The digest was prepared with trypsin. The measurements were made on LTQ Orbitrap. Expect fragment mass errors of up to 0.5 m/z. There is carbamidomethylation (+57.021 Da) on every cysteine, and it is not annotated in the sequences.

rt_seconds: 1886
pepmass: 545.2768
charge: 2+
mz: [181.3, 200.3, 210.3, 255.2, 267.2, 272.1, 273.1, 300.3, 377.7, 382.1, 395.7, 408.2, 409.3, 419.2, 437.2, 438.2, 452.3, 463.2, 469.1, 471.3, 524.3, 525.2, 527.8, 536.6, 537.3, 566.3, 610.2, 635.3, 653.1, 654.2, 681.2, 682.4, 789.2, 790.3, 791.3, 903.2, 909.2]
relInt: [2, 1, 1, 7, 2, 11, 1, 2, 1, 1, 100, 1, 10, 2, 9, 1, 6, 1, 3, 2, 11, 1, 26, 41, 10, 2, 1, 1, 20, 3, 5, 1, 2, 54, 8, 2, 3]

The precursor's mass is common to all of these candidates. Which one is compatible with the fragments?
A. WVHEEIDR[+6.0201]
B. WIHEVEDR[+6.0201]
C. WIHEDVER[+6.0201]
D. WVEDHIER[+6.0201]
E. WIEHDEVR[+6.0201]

C fits best. The b and y ion matches total 6 for A, 11 for B, 13 for C, 4 for D and 11 for E.

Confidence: 0.99
Fragment assignments:
* 181.3 = y1
* 272.1 = a2
* 300.3 = b2
* 395.7 = y6²⁺
* 409.3 = y3 or a3
* 419.2 = b3-H2O
* 437.2 = b3
* 438.2 = b3 M+1
* 452.3 = y7²⁺
* 524.3 = y4
* 525.2 = y4 M+1
* 536.6 = precursor-H2O²⁺
* 653.1 = y5
* 654.2 = y5 M+1
* 681.2 = b5
* 790.3 = y6
* 791.3 = y6 M+1
* 909.2 = b7